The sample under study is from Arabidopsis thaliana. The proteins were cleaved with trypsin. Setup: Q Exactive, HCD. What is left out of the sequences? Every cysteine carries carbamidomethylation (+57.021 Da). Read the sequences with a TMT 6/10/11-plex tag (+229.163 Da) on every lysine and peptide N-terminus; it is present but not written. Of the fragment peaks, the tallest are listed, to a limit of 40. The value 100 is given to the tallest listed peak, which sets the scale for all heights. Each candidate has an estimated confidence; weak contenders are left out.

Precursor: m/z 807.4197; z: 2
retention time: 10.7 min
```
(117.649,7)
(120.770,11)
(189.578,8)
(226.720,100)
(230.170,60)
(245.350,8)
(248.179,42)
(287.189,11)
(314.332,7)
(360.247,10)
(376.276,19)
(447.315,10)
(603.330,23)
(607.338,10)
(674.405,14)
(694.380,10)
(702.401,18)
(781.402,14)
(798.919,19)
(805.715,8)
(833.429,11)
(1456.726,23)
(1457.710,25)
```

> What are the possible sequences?
GTTNVMSSCAK (confident)

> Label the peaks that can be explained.
230.170 tag ion; 287.189 b1; 360.247 a2; 376.276 y1; 447.315 y2; 603.330 b4; 607.338 y3; 674.405 a5; 694.380 y4; 702.401 b5; 781.402 y5; 798.919 parent-NH3^2+; 833.429 b6

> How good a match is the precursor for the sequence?
That is an error of -4.3 ppm, since the calculated m/z is 807.4232.

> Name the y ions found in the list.
y1, y2, y3, y4 and y5.

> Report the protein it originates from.
Tetraketide alpha-pyrone reductase 2 (TKPR2, Q9CA28), residues 103 to 113; it is shared, with other genes numbering 1.